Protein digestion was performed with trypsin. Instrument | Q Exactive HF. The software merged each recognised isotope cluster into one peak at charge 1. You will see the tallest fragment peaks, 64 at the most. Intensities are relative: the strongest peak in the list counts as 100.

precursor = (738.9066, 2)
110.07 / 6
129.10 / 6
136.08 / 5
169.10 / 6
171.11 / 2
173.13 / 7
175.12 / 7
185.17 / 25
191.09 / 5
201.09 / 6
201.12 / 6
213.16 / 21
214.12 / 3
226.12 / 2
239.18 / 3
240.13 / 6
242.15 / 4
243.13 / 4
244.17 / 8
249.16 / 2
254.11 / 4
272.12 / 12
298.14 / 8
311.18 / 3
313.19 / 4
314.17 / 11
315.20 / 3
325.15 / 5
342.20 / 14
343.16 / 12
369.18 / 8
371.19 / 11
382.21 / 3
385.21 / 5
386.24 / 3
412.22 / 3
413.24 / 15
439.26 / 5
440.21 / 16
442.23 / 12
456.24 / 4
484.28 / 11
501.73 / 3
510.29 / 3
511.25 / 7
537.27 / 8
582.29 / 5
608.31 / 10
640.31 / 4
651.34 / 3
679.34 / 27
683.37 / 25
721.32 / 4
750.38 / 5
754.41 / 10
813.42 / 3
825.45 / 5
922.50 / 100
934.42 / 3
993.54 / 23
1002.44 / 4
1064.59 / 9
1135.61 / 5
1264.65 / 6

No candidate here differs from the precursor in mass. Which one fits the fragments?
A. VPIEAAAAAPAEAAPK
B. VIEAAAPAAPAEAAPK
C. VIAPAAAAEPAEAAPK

B; VIEAAAPAAPAEAAPK.

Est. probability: 0.99
Assignments:
| m/z | ion |
|---|---|
| 129.10 | y1-H2O |
| 169.10 | int. AP |
| 185.17 | a2 |
| 201.09 | int. EA |
| 213.16 | b2 |
| 214.12 | int. AAA |
| 240.13 | int. AAP |
| 243.13 | int. IE |
| 244.17 | y2 |
| 254.11 | int. EAA-H2O |
| 272.12 | int. EAA |
| 298.14 | int. PAE |
| 311.18 | int. AAAP |
| 314.17 | int. IEA |
| 315.20 | y3 |
| 342.20 | b3 |
| 343.16 | int. EAAA |
| 369.18 | int. APAE |
| 385.21 | int. IEAA |
| 386.24 | y4 |
| 413.24 | b4 |
| 440.21 | int. PAEAA |
| 484.28 | b5 |
| 537.27 | int. PAAPAE |
| 683.37 | y7 |
| 754.41 | y8 |
| 825.45 | y9 |
| 922.50 | y10 |
| 993.54 | y11 |
| 1064.59 | y12 |
| 1135.61 | y13 |
| 1264.65 | y14 |